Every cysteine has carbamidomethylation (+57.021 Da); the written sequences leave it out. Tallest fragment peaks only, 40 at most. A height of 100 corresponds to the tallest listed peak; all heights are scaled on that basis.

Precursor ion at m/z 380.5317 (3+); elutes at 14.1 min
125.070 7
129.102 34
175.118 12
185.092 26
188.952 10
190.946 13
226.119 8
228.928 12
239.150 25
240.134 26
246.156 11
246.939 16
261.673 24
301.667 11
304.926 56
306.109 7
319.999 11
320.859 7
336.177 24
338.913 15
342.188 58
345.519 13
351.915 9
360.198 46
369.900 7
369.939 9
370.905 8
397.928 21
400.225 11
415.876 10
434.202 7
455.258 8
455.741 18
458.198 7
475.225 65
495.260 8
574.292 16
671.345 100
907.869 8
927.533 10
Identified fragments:
175.118	y1 +R
246.156	y2 +A
360.198	y3 +N
475.225	y4 +D
574.292	y5 +V
671.345	y6 +P
336.177	y6 2+
400.225	y7 2+ +K
342.188	y3-H2O
458.198	y4-NH3
455.741	y8-NH3 2+
226.119	b4-H2O 2+
185.092	a2
Sequence: DPQKPVDNAR (prob. 99%)
Molecular formula: C47H78N16O17
Precursor mass error: +0.2 ppm
Matched intensity: 51%
Backbone bonds with an ion: 7 of 9
Precursor neutral mass: 1138.573 Da
Residues whose order the peaks leave open: D1-Q3

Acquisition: This one is from Homo sapiens. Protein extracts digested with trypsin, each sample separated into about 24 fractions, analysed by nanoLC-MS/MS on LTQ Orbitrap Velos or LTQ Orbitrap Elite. Fragmentation | HCD.